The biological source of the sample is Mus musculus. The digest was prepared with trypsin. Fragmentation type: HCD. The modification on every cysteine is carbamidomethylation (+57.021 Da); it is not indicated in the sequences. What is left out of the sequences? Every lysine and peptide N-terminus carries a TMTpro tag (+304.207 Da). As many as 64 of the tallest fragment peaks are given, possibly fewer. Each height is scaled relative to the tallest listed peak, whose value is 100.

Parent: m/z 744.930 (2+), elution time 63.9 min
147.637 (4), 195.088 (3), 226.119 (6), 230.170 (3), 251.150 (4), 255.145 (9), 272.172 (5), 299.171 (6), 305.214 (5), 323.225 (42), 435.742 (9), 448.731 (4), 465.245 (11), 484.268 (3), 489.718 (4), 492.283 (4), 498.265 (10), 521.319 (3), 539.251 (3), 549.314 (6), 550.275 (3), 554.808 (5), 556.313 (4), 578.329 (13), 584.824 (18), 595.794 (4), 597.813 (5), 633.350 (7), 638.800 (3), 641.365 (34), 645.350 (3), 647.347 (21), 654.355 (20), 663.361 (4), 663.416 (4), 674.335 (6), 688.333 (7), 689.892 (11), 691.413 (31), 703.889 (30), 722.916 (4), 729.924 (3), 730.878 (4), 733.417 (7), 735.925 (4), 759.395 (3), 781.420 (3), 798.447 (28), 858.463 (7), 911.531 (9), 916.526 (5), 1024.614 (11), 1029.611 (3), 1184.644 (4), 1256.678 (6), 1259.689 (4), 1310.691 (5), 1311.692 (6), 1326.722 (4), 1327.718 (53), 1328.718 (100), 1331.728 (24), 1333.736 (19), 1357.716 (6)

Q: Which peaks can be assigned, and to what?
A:
y_2 +PR: 272.17
y_7: 798.45
y_8 +L: 911.53
y_9 +L: 1024.61
b_1 +C: 465.25
b_2 +L: 578.33
b_3 +L: 691.41
b_5 +PQ: 916.53
b_6 +L: 1029.61
y_2-NH3: 255.15
y_5-NH3: 556.31
y_7-NH3: 781.42
a_3: 663.42
parent-H2O^2+: 735.93
intact tag: 305.21

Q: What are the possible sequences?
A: CLLPQLTSPR
Confidence: 99%

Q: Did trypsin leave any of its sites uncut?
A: No.

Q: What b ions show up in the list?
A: b1, b2, b3, b5 and b6.

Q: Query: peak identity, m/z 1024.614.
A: The m/z 1024.614 peak is y_9, meaning the last 9 residues (LLPQLTSPR), charge 1+.